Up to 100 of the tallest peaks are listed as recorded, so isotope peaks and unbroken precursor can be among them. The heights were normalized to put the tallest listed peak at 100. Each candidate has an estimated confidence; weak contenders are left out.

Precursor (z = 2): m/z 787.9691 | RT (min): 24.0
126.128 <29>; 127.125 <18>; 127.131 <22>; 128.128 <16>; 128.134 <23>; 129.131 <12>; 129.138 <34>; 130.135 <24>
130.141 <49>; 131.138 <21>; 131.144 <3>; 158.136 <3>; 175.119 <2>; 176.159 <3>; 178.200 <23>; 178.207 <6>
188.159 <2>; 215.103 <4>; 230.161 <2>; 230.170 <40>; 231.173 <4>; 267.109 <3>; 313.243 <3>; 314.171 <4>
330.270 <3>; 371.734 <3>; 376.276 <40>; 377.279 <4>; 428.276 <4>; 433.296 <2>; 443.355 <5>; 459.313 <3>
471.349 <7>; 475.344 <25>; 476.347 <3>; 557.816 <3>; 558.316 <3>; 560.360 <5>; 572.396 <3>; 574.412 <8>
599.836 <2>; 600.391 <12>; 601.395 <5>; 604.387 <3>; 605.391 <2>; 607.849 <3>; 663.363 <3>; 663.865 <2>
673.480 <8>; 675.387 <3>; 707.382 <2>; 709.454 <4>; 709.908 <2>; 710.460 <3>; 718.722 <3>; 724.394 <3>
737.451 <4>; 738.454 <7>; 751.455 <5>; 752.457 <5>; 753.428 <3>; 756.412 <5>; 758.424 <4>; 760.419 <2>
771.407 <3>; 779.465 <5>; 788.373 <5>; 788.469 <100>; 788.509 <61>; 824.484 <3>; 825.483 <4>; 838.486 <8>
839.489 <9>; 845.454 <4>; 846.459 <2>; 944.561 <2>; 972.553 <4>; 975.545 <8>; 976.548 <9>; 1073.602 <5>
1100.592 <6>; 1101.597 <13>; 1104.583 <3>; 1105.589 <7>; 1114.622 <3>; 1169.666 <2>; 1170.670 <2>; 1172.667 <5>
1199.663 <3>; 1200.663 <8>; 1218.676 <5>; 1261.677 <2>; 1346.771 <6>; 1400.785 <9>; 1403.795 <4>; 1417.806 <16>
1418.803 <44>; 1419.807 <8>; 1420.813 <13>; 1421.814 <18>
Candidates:
- K(tmt)IEHSFEVK(tmt): 0.95
PTMs: a TMT 6/10/11-plex tag on K1 and a TMT 6/10/11-plex tag on K9; Elemental formula: C67[13C]8H121N15[15N]2O19; Error: +0.2 ppm; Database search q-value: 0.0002; Order taken from the database: K1-I2
Identified fragments: tag reporter = 126.128 | tag reporter = 127.125 | tag reporter = 127.131 | tag reporter = 128.128 | tag reporter = 128.134 | tag reporter = 129.131 | tag reporter = 129.138 | tag reporter = 130.135 | tag reporter = 130.141 | tag reporter = 131.138 | tag reporter = 131.144 | cleaved tag = 230.170 | cleaved tag M+1 = 231.173 | a1 = 330.270 | y1 = 376.276 | y1 M+1 = 377.279 | a2 = 443.355 | b2 = 471.349 | y2 = 475.344 | y2 M+1 = 476.347 | a3 = 572.396 | b3 = 600.391 | b3 M+1 = 601.395 | y3 = 604.387 | y3 M+1 = 605.391 | a4 = 709.454 | a4 M+1 = 710.460 | b4 = 737.451 | y4 = 751.455 | b5 = 824.484 | y5 = 838.486 | y6 = 975.545 | y6 M+1 = 976.548 | b7 = 1100.592 | y7 = 1104.583 | b8 = 1199.663

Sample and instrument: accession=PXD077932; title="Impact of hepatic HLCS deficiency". The sample comes from Mus musculus. Sample conditions: run type: fraction series; material: liver; genotype: Hlcs floxed; time: 24 h fasted; tmt mix: eGFP-injected control and iCre-injected Hlcs liver knockout; fraction: 2. Enzyme used for proteolysis: trypsin. Spectra were acquired by HCD fragmentation; the instrument was Orbitrap Fusion Lumos.